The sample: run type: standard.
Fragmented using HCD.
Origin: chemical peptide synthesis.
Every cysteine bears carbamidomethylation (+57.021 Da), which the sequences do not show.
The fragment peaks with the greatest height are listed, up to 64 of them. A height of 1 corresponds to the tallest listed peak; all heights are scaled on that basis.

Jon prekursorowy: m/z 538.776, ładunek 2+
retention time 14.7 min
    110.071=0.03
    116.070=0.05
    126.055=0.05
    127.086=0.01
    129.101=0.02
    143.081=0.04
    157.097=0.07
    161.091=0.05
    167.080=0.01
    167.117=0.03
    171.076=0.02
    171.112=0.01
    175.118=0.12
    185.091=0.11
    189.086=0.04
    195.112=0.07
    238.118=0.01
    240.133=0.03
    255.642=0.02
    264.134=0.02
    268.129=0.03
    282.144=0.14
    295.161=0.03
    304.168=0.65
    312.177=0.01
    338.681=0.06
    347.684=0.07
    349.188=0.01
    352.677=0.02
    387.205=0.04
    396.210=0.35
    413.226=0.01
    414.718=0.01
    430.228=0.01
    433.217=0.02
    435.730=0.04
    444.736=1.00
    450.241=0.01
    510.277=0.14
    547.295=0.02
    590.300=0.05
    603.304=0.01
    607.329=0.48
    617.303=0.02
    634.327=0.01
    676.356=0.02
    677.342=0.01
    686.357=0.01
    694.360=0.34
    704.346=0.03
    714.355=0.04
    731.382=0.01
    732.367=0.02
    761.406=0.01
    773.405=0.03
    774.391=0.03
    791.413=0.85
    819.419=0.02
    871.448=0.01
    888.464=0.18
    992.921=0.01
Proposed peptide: STPPSPPTHR
Chance of being right: 0.99
Matched intensity: 91%; Cleavages seen: 8 of 9; Observed mass: 1075.537 Da
Marked peaks: 175.118 [y1], 312.177 [y2], 413.226 [y3], 510.277 [y4], 607.329 [y5], 304.168 [y5 2+], 694.360 [y6], 347.684 [y6 2+], 791.413 [y7], 396.210 [y7 2+], 888.464 [y8], 444.736 [y8 2+], 189.086 [b2], 590.300 [y5-NH3], 295.161 [y5-H2O 2+], 676.356 [y6-H2O], 338.681 [y6-H2O 2+], 773.405 [y7-H2O], 774.391 [y7-NH3], 387.205 [y7-H2O 2+], 435.730 [y8-H2O 2+], 171.076 [b2-H2O], 268.129 [b3-H2O], 161.091 [a2], 157.097 [int PS-CO], 167.080 [int PS-H2O], 167.117 [int PP-CO], 185.091 [int PS], 195.112 [int PP], 264.134 [int PPS-H2O], 282.144 [int PPS], 433.217 [int PPTH], 617.303 [int PSPPTH], 110.071 [Imm-H]